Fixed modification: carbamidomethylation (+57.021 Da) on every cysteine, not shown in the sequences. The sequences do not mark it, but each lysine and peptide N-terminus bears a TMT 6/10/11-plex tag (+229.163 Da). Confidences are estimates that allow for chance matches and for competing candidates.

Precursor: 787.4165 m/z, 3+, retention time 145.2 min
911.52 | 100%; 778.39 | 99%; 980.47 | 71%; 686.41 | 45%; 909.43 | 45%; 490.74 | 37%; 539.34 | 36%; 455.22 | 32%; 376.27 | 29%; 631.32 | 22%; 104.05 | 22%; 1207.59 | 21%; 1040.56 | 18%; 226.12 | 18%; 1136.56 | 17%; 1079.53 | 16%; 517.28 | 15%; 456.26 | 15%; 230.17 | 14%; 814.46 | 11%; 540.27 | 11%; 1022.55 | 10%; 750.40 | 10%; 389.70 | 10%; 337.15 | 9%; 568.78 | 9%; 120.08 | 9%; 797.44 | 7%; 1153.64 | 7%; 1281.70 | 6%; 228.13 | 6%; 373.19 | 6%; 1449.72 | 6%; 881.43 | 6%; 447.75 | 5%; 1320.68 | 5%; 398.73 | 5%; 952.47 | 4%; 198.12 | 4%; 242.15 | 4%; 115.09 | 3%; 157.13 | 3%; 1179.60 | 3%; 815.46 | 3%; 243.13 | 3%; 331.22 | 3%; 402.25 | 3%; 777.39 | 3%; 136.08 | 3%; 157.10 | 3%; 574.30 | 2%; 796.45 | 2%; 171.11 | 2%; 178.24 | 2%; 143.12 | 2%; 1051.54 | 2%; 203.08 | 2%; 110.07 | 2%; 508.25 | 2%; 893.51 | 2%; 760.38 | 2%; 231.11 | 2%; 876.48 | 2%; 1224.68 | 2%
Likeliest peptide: TADGGFMAVGAIEPQFYK
Reliability: very strong
Modified residues: only the fixed ones
Elemental formula: C103[13C]8H168N22[15N]2O30S
Precursor error: -0.5 ppm
Explained intensity: 84%
Bond coverage: 17 of 17
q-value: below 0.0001
Protein match: Alpha-methylacyl-CoA racemase (SLC45A2, A0ABI7Y157)
Position in protein: 225-242
Species: Felis catus
Measured neutral mass: 2359.228 Da
Labelled peaks:
911.52 | 100% [y5]; 778.39 | 99% [b6]; 980.47 | 71% [b8]; 686.41 | 45% [y3]; 909.43 | 45% [b7]; 490.74 | 37% [unassigned]; 539.34 | 36% [y2]; 455.22 | 32% [unassigned]; 376.27 | 29% [y1]; 631.32 | 22% [b5]; 104.05 | 22% [imm(M)]; 1207.59 | 21% [b11]; 1040.56 | 18% [y6]; 226.12 | 18% [internal PQ]; 1136.56 | 17% [b10]; 1079.53 | 16% [b9]; 517.28 | 15% [b3]; 456.26 | 15% [y5++]; 230.17 | 14% [intact tag]; 814.46 | 11% [y4]; 540.27 | 11% [unassigned]; 1022.55 | 10% [y6-H2O]; 750.40 | 10% [a6]; 389.70 | 10% [unassigned]; 337.15 | 9% [unassigned]; 568.78 | 9% [unassigned]; 120.08 | 9% [imm(F)]; 797.44 | 7% [y4-NH3]; 1153.64 | 7% [y7]; 1281.70 | 6% [y9]; 228.13 | 6% [internal AVG]; 373.19 | 6% [internal PQF]; 1449.72 | 6% [b13]; 881.43 | 6% [a7]; 447.75 | 5% [y5-NH3++]; 1320.68 | 5% [b12]; 398.73 | 5% [unassigned]; 952.47 | 4% [a8]; 198.12 | 4% [internal PQ-CO]; 242.15 | 4% [internal GAI]; 115.09 | 3% [unassigned]; 157.13 | 3% [unassigned]; 1179.60 | 3% [a11]; 815.46 | 3% [unassigned]; 243.13 | 3% [internal IE]; 331.22 | 3% [b1]; 402.25 | 3% [b2]; 777.39 | 3% [unassigned]; 136.08 | 3% [imm(Y)]; 157.10 | 3% [internal VG]; 574.30 | 2% [b4]; 796.45 | 2% [y4-H2O]; 171.11 | 2% [internal AV]; 178.24 | 2% [unassigned]; 143.12 | 2% [internal AV-CO]; 1051.54 | 2% [a9]; 203.08 | 2% [internal MA]; 110.07 | 2% [unassigned]; 508.25 | 2% [unassigned]; 893.51 | 2% [unassigned]; 760.38 | 2% [b6-H2O]; 231.11 | 2% [unassigned]; 876.48 | 2% [unassigned]; 1224.68 | 2% [y8]

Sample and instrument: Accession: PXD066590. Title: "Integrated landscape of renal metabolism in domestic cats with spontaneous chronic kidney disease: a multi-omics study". Sample source (organism): Felis catus. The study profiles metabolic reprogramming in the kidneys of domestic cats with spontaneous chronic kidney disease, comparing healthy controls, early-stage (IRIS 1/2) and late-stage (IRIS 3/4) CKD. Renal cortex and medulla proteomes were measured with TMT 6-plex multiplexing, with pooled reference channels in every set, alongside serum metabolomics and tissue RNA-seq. Experimental condition: material: kidney cortex. Protein cleavage by trypsin. Measured on Orbitrap Fusion Lumos.